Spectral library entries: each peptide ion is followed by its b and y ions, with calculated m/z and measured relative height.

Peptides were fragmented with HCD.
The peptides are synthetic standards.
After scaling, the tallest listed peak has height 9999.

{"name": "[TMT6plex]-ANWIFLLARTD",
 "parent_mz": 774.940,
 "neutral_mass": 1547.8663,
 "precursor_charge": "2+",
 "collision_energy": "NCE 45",
 "mz": [1158.687, 974.566, 948.551, 861.482, 835.467, 714.414, 688.399, 601.330, 575.315, 462.231, 415.250, 391.194, 301.207, 235.092, 134.045],
 "intensity": [500, 1100, 600, 5400, 1200, 7001, 600, 9999, 1300, 800, 7201, 700, 4399, 1300, 500],
 "annotation": ["b8", "b6", "y8", "b5", "y7", "b4", "y6", "b3", "y5", "y4", "b2", "y3", "b1", "y2", "y1"]}

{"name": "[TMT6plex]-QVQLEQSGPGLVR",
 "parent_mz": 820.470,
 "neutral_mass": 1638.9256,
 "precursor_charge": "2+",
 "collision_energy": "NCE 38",
 "mz": [1282.711, 1099.594, 1055.584, 1042.573, 955.541, 942.500, 827.482, 813.458, 698.440, 685.399, 598.367, 585.356, 541.346, 457.297, 444.293, 387.271, 358.229, 274.187, 175.119],
 "intensity": [600, 500, 900, 300, 700, 900, 1700, 2500, 1600, 1100, 1300, 4199, 1000, 3999, 300, 300, 9999, 600, 4899],
 "annotation": ["y12", "b8", "y10", "b7", "b6", "y9", "b5", "y8", "b4", "y7", "y6", "b3", "y5", "b2", "y4", "y3", "b1", "y2", "y1"]}

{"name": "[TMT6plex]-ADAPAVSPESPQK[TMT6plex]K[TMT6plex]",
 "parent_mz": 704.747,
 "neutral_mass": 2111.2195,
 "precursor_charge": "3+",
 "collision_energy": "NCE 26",
 "mz": [1067.557, 958.645, 906.517, 868.983, 849.004, 841.462, 813.485, 754.430, 679.906, 655.361, 636.390, 523.342, 487.271, 479.826, 416.234, 376.276],
 "intensity": [3332, 3332, 3332, 1666, 9999, 5000, 6664, 3332, 3332, 1666, 6664, 6664, 3332, 3332, 5000, 1666],
 "annotation": ["b9", "y4", "y13++", "b13++", "y12++", "b7", "y11++", "b6", "y8++", "b5", "y7++", "y5++", "b3", "y4++", "b2", "y1"]}

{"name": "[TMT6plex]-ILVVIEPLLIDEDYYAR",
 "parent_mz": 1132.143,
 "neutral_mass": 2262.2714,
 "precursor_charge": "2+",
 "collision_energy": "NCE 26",
 "mz": [1921.032, 1855.067, 1807.948, 1708.879, 1692.003, 1609.811, 1576.976, 1496.727, 1447.934, 1367.684, 1332.907, 1270.631, 1219.823, 1157.547, 1106.739, 1044.463, 931.379, 896.602, 816.352, 767.559, 687.310, 684.346, 654.475, 572.283, 555.407, 456.338, 409.219, 343.254, 246.156, 175.119],
 "intensity": [2199, 100, 2199, 4299, 1200, 4499, 200, 3899, 1200, 8798, 600, 400, 900, 500, 800, 800, 900, 9999, 3798, 6000, 1000, 100, 8900, 4299, 9799, 6899, 300, 5800, 300, 1000],
 "annotation": ["y16", "b14", "y15", "y14", "b13", "y13", "b12", "y12", "b11", "y11", "b10", "y10", "b9", "y9", "b8", "y8", "y7", "b6", "y6", "b5", "y5", "y11++", "b4", "y4", "b3", "b2", "y3", "b1", "y2", "y1"]}

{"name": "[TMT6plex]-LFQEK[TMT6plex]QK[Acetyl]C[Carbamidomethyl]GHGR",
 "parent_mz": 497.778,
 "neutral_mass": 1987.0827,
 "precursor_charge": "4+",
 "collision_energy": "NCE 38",
 "mz": [884.416, 823.425, 756.357, 749.891, 747.424, 701.927, 685.862, 621.340, 618.381, 616.874, 586.251, 552.845, 490.323, 468.287, 426.221, 378.682, 369.199, 343.254, 293.629, 232.140, 213.614, 185.103, 175.119],
 "intensity": [800, 300, 3100, 400, 1200, 1200, 800, 1800, 4299, 8900, 9999, 8100, 7597, 400, 9101, 900, 3401, 6899, 900, 3501, 700, 1500, 7402],
 "annotation": ["y7", "y11++", "y6", "y10++", "b4", "b7++", "y9++", "y8++", "b3", "b6++", "y5", "b5++", "b2", "b7+++", "y4", "y6++", "y3", "b1", "y5++", "y2", "y4++", "y3++", "y1"]}

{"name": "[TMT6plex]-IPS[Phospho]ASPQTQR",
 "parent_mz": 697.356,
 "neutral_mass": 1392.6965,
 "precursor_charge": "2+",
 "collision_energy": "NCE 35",
 "mz": [1051.457, 787.406, 765.375, 716.369, 629.337, 440.307, 404.225, 343.254, 315.172, 303.178, 175.119],
 "intensity": [100, 800, 200, 400, 1300, 100, 200, 9999, 200, 300, 1999],
 "annotation": ["y9", "y7", "b5", "y6", "y5", "b2", "y3", "b1", "y5++", "y2", "y1"]}

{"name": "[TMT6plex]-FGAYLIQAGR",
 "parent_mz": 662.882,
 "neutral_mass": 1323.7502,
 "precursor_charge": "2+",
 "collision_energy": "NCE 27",
 "mz": [1150.646, 1093.624, 948.526, 894.529, 891.505, 820.468, 781.445, 668.361, 657.404, 544.320, 505.297, 434.260, 431.236, 377.239, 303.178, 232.140, 175.119],
 "intensity": [1200, 900, 5497, 3701, 700, 2300, 5400, 3501, 2199, 1700, 3100, 1899, 1700, 9999, 1000, 1100, 5898],
 "annotation": ["b9", "b8", "y9", "b6", "y8", "y7", "b5", "b4", "y6", "y5", "b3", "b2", "y4", "b1", "y3", "y2", "y1"]}

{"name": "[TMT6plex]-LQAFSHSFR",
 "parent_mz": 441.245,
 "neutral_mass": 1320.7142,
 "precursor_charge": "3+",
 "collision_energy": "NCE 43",
 "mz": [851.416, 780.379, 776.450, 689.418, 633.310, 546.278, 542.350, 471.313, 409.219, 343.254, 322.187, 317.159, 273.643, 175.119],
 "intensity": [200, 300, 200, 600, 1500, 1300, 3701, 9999, 4799, 8700, 1500, 400, 1899, 5497],
 "annotation": ["y7", "y6", "b5", "b4", "y5", "y4", "b3", "b2", "y3", "b1", "y2", "y5++", "y4++", "y1"]}